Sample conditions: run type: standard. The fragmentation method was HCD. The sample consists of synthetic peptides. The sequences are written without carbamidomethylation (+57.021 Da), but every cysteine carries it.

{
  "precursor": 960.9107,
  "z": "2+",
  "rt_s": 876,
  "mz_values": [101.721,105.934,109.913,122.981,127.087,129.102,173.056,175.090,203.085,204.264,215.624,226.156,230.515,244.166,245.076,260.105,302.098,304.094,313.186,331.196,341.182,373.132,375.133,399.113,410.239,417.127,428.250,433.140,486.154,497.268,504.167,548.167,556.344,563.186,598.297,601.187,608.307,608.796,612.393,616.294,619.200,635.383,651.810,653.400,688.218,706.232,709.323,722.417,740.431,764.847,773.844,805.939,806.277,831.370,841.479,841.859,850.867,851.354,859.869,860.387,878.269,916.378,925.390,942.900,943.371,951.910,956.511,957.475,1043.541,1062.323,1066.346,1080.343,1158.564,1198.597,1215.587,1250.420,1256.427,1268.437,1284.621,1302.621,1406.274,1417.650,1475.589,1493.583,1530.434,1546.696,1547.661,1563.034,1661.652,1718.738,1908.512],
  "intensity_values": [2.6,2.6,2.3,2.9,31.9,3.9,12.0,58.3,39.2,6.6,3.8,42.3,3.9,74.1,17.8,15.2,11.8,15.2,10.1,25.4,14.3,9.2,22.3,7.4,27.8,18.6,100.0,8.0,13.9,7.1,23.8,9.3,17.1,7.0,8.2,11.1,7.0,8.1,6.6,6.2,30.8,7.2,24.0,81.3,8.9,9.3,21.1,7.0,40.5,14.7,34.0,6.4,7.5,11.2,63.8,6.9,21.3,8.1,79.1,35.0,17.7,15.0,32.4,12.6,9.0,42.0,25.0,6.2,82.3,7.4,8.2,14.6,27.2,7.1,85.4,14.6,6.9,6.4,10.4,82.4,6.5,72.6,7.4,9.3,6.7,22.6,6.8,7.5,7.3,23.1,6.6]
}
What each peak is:
244.166,y2+
331.196,y3+
428.250,y4+
556.344,y5+
653.400,y6+
740.431,y7+
841.479,y8+
956.511,y9+
1043.541,y10+
1158.564,y11+
1215.587,y12+
608.307,y12++
1302.621,y13+
651.810,y13++
1417.650,y14+
709.323,y14++
1546.696,y15+
773.844,y15++
831.370,y16++
1718.738,y17+
859.869,y17++
925.390,y18++
203.085,b2+
260.105,b3+
375.133,b4+
504.167,b5+
619.200,b6+
706.232,b7+
878.269,b9+
1080.343,b11+
1268.437,b13+
1493.583,b15+
129.102,y1-H2O+
226.156,y2-H2O+
313.186,y3-H2O+
410.239,y4-H2O+
635.383,y6-H2O+
722.417,y7-H2O+
1284.621,y13-H2O+
764.847,y15-H2O++
850.867,y17-H2O++
851.354,y17-NH3++
916.378,y18-H2O++
601.187,b6-H2O+
688.218,b7-H2O+
1062.323,b11-H2O+
1250.420,b13-H2O+
175.090,a2+
951.910,parent-H2O++
173.056,internal GD
245.076,internal DE
302.098,internal GDE
304.094,internal MGD
417.127,internal GDED
433.140,internal MGDE
Matches:
1) AMGDEDSGDSDTSPKPSPK | 99%
Modifications: none; Theoretical neutral mass: 1919.8055 Da; Precursor mass error: +0.7 ppm; Intensity explained: 84%